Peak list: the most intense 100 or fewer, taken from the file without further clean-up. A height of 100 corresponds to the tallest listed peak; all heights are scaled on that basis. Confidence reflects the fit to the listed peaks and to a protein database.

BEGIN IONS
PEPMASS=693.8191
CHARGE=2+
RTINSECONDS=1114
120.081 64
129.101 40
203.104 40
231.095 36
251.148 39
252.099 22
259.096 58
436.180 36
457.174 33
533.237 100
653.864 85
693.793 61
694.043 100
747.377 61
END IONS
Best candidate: no peptide assigned

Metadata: Enzymatic digestion was performed using trypsin. The technique used to fragment the peptides was HCD.